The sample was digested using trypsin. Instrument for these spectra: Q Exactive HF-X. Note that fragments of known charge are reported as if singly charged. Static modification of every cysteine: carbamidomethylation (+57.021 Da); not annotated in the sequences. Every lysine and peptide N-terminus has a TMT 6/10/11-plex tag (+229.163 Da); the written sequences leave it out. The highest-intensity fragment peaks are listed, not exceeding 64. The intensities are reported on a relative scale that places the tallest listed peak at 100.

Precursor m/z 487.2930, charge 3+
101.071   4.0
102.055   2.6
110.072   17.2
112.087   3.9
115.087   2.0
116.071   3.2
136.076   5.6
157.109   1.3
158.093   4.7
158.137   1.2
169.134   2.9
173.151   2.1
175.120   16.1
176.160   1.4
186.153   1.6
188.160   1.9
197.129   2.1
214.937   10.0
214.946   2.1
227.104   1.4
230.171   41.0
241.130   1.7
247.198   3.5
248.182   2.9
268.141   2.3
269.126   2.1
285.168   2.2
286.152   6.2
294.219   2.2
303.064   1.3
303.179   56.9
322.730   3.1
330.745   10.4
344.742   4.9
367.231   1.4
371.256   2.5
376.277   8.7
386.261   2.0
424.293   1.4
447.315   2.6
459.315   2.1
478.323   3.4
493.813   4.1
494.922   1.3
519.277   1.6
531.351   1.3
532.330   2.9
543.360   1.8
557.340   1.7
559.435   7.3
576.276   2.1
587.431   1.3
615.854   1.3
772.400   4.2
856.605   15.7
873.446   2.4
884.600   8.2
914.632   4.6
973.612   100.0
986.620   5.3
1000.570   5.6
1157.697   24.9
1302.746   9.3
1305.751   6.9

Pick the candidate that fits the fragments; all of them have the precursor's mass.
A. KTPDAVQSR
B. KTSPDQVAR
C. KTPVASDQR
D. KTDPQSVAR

C = KTPVASDQR. The matched b and y ions number 6 for A, 6 for B, 11 for C and 6 for D.

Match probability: 0.99
Assigned peaks: 175.120 [y1]; 303.179 [y2]; 576.276 [y5]; 772.400 [y7]; 873.446 [y8]; 587.431 [b1]; 294.219 [b1++]; 344.742 [b2++]; 884.600 [b4]; 478.323 [b5++]; 1157.697 [b7]; 157.109 [y1-H2O]; 158.093 [y1-NH3]; 285.168 [y2-H2O]; 286.152 [y2-NH3]; 559.435 [a1]; 856.605 [a4]; 101.071 [imm. Q]; 112.087 [imm. R-NH3]; 230.171 [whole tag]